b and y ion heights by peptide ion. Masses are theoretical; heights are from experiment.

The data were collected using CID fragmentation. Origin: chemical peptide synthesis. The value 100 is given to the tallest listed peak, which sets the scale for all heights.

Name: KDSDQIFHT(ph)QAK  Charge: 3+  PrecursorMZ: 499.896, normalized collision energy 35
peak(147.113, 3.0) <y1>; peak(218.150, 2.0) <y2>; peak(244.129, 3.0) <b2>; peak(287.627, 2.0) <b5(2+)>;
peak(331.161, 6.0) <b3>; peak(332.644, 14.0) <y5(2+)>; peak(344.169, 3.0) <b6(2+)>; peak(346.208, 6.0) <y3>;
peak(406.179, 23.0) <y6(2+)>; peak(417.703, 3.0) <b7(2+)>; peak(446.188, 14.0) <b4>; peak(462.721, 6.0) <y7(2+)>;
peak(486.233, 7.0) <b8(2+)>; peak(527.223, 18.0) <y4>; peak(574.247, 12.0) <b5>; peak(576.740, 4.0) <b9(2+)>;
peak(584.263, 4.0) <y9(2+)>; peak(627.779, 29.0) <y10(2+)>; peak(640.769, 4.0) <b10(2+)>; peak(664.281, 18.0) <y5>;
peak(676.288, 12.0) <b11(2+)>; peak(685.293, 100.0) <y11(2+)>; peak(687.331, 16.0) <b6>; peak(811.350, 14.0) <y6>;
peak(834.399, 4.0) <b7>; peak(924.434, 1.0) <y7>

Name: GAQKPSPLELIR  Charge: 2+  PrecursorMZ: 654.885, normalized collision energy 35
peak(257.124, 5.0) <b3>; peak(385.219, 1.0) <b4>; peak(401.287, 2.0) <y3>; peak(482.272, 1.0) <b5>;
peak(526.827, 12.0) <y9(2+)>; peak(569.304, 3.0) <b6>; peak(590.856, 2.0) <y10(2+)>; peak(626.375, 31.0) <y11(2+)>;
peak(740.466, 4.0) <y6>; peak(827.499, 4.0) <y7>; peak(908.484, 2.0) <b9>; peak(924.551, 100.0) <y8>;
peak(1052.646, 4.0) <y9>; peak(1134.652, 2.0) <b11>

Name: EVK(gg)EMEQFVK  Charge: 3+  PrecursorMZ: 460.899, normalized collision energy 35
peak(147.113, 36.0) <y1>; peak(229.118, 5.0) <b2>; peak(246.181, 14.0) <y2>; peak(261.158, 21.0) <y4(2+)>;
peak(300.653, 2.0) <b4(2+)>; peak(325.679, 15.0) <y5(2+)>; peak(366.173, 11.0) <b5(2+)>; peak(391.199, 69.0) <y6(2+)>;
peak(393.250, 25.0) <y3>; peak(430.695, 5.0) <b6(2+)>; peak(471.256, 1.0) <b3>; peak(494.724, 2.0) <b7(2+)>;
peak(521.308, 77.0) <y4>; peak(568.258, 6.0) <b8(2+)>; peak(576.790, 25.0) <y8(2+)>; peak(600.299, 5.0) <b4>;
peak(617.792, 5.0) <b9(2+)>; peak(626.324, 3.0) <y9(2+)>; peak(650.351, 100.0) <y5>; peak(731.339, 4.0) <b5>;
peak(781.391, 31.0) <y6>

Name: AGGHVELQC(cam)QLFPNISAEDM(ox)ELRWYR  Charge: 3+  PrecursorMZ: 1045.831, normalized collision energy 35
peak(323.146, 3.7) <b4>; peak(397.227, 6.2) <y5(2+)>; peak(422.215, 18.5) <b5>; peak(524.262, 3.7) <y3>;
peak(535.266, 13.6) <y7(2+)>; peak(551.257, 18.5) <b6>; peak(592.779, 2.5) <y8(2+)>; peak(657.301, 1.2) <y9(2+)>;
peak(664.341, 21.0) <b7>; peak(680.363, 1.2) <y4>; peak(692.819, 2.5) <y10(2+)>; peak(719.351, 1.2) <b13(2+)>;
peak(736.335, 12.3) <y11(2+)>; peak(776.372, 2.5) <b14(2+)>; peak(792.400, 16.1) <b8>; peak(792.877, 11.1) <y12(2+)>;
peak(849.899, 4.9) <y13(2+)>; peak(876.430, 2.5) <b16(2+)>; peak(898.425, 75.3) <y14(2+)>; peak(911.949, 1.2) <b17(2+)>;
peak(922.489, 2.5) <y6>; peak(952.431, 11.1) <b9>; peak(971.959, 48.1) <y15(2+)>; peak(1028.501, 35.8) <y16(2+)>;
peak(1033.984, 4.9) <b19(2+)>; peak(1069.525, 6.2) <y7>; peak(1080.489, 7.4) <b10>; peak(1092.531, 13.6) <y17(2+)>;
peak(1172.546, 64.2) <y18(2+)>; peak(1184.552, 2.5) <y8>; peak(1193.573, 23.5) <b11>; peak(1228.565, 28.4) <b22(2+)>;
peak(1236.575, 44.4) <y19(2+)>; peak(1293.117, 64.2) <y20(2+)>; peak(1306.615, 2.5) <b23(2+)>; peak(1313.594, 3.7) <y9>;
peak(1340.642, 33.3) <b12>; peak(1357.639, 100.0) <y21(2+)>; peak(1384.631, 1.2) <y10>; peak(1399.655, 2.5) <b24(2+)>;
peak(1407.173, 44.4) <y22(2+)>; peak(1471.663, 1.2) <y11>; peak(1481.187, 4.9) <b25(2+)>; peak(1664.821, 3.7) <b15>

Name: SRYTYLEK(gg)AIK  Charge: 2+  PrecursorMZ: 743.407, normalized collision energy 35
peak(244.140, 6.0) <b2>; peak(260.197, 9.0) <y2>; peak(331.234, 12.0) <y3>; peak(336.161, 1.0) <b5(2+)>;
peak(407.204, 6.0) <b3>; peak(408.253, 3.0) <y6(2+)>; peak(457.224, 2.0) <b7(2+)>; peak(489.785, 3.0) <y7(2+)>;
peak(508.251, 20.0) <b4>; peak(540.308, 9.0) <y8(2+)>; peak(573.372, 59.0) <y4>; peak(578.293, 10.0) <b8(2+)>;
peak(613.812, 29.0) <b9(2+)>; peak(621.840, 4.0) <y9(2+)>; peak(670.354, 25.0) <b10(2+)>; peak(671.315, 37.0) <b5>;
peak(699.891, 21.0) <y10(2+)>; peak(702.414, 16.0) <y5>; peak(784.399, 62.0) <b6>; peak(815.499, 10.0) <y6>;
peak(913.441, 100.0) <b7>; peak(978.562, 10.0) <y7>; peak(1079.609, 5.0) <y8>; peak(1155.579, 29.0) <b8>;
peak(1226.616, 47.0) <b9>; peak(1242.673, 13.0) <y9>; peak(1339.700, 48.0) <b10>

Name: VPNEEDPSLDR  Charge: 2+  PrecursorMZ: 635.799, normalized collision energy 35
peak(197.128, 1.0) <b2>; peak(290.146, 2.0) <y2>; peak(311.171, 1.0) <b3>; peak(403.230, 1.0) <y3>;
peak(440.214, 4.0) <b4>; peak(490.262, 2.0) <y4>; peak(537.739, 5.0) <y9(2+)>; peak(569.257, 9.0) <b5>;
peak(586.265, 100.0) <y10(2+)>; peak(587.315, 68.0) <y5>; peak(684.284, 30.0) <b6>; peak(702.342, 12.0) <y6>;
peak(781.336, 1.0) <b7>; peak(831.384, 14.0) <y7>; peak(868.368, 2.0) <b8>; peak(960.427, 8.0) <y8>;
peak(1074.470, 13.0) <y9>; peak(1096.479, 3.0) <b10>; peak(1171.523, 1.0) <y10>

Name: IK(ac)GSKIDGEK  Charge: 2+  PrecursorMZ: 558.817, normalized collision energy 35
peak(284.197, 19.0) <b2>; peak(333.177, 28.0) <y3>; peak(341.218, 4.0) <b3>; peak(417.222, 1.0) <y8(2+)>;
peak(428.250, 3.0) <b4>; peak(448.204, 5.0) <y4>; peak(485.764, 3.0) <b9(2+)>; peak(502.275, 67.0) <y9(2+)>;
peak(669.429, 5.0) <b6>; peak(689.383, 4.0) <y6>; peak(776.415, 6.0) <y7>; peak(784.456, 34.0) <b7>;
peak(833.436, 100.0) <y8>; peak(841.478, 2.0) <b8>; peak(970.520, 12.0) <b9>; peak(1003.542, 4.0) <y9>

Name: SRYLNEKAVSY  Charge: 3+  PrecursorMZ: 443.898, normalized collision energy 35
peak(182.081, 17.0) <y1>; peak(244.140, 1.0) <b2>; peak(269.113, 14.0) <y2>; peak(317.669, 3.0) <b5(2+)>;
peak(368.182, 2.0) <y3>; peak(382.190, 3.0) <b6(2+)>; peak(405.703, 2.0) <y7(2+)>; peak(407.204, 1.0) <b3>;
peak(481.756, 2.0) <b8(2+)>; peak(520.288, 4.0) <b4>; peak(531.291, 38.0) <b9(2+)>; peak(574.807, 100.0) <b10(2+)>;
peak(634.331, 1.0) <b5>; peak(696.356, 2.0) <y6>; peak(763.373, 3.0) <b6>

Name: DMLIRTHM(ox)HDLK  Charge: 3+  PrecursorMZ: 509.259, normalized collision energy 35
peak(247.075, 7.0) <b2>; peak(260.197, 31.0) <y2>; peak(360.159, 3.0) <b3>; peak(375.224, 1.0) <y3>;
peak(434.229, 2.0) <b7(2+)>; peak(449.216, 2.0) <y7(2+)>; peak(473.243, 2.0) <b4>; peak(527.267, 6.0) <y8(2+)>;
peak(576.276, 7.0) <b9(2+)>; peak(583.809, 25.0) <y9(2+)>; peak(633.790, 100.0) <b10(2+)>; peak(640.351, 37.0) <y10(2+)>;
peak(659.318, 2.0) <y5>; peak(690.332, 13.0) <b11(2+)>; peak(867.451, 1.0) <b7>

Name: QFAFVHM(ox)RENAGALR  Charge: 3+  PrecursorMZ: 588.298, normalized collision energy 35
peak(517.264, 33.3) <y9(2+)>; peak(581.777, 22.2) <b9(2+)>; peak(585.793, 22.2) <y10(2+)>; peak(635.328, 44.4) <y11(2+)>;
peak(708.862, 44.4) <y12(2+)>; peak(744.380, 100.0) <y13(2+)>

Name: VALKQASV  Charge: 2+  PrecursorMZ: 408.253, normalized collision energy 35
peak(118.086, 3.0) <y1>; peak(171.113, 36.0) <b2>; peak(205.118, 13.0) <y2>; peak(206.650, 1.0) <b4(2+)>;
peak(276.155, 1.0) <y3>; peak(284.197, 8.0) <b3>; peak(323.200, 13.0) <y6(2+)>; peak(349.713, 18.0) <b7(2+)>;
peak(358.719, 4.0) <y7(2+)>; peak(532.309, 23.0) <y5>; peak(540.350, 3.0) <b5>; peak(611.388, 20.0) <b6>;
peak(645.393, 100.0) <y6>; peak(698.420, 35.0) <b7>; peak(716.430, 16.0) <y7>